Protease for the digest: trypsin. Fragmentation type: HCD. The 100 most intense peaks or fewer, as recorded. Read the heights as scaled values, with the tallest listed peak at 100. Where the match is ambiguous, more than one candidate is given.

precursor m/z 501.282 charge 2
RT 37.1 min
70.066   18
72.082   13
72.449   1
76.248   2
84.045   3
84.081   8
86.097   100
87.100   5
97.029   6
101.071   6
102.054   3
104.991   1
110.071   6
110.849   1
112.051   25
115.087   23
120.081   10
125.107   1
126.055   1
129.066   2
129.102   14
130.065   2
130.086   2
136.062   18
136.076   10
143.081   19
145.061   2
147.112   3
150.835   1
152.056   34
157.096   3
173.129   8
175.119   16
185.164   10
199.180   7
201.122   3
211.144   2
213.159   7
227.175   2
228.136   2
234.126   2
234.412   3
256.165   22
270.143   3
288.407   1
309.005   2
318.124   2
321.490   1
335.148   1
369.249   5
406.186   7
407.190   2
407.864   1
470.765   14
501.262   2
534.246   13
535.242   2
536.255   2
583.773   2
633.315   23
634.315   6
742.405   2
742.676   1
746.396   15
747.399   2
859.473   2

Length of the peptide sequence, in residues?
A total of 8 residues.

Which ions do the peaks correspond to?
72.082 immonium V, 84.045 immonium Q-NH3, 86.097 immonium L/I, 87.100 immonium L/I 13C, 101.071 immonium Q, 115.087 a1, 143.081 b1, 175.119 y1, 185.164 int. IV-CO, 199.180 int. II-CO, 213.159 int. IV, 227.175 int. II, 228.136 int. VQ, 256.165 b2, 318.124 y2-NH3, 335.148 y2, 369.249 b3, 406.186 y3, 407.190 y3 13C, 534.246 y4, 633.315 y5, 634.315 y5 13C, 746.396 y6, 747.399 y6 13C, 859.473 y7

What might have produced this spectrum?
  (+43.01)-VIIVQAC(+57.02)R [99%]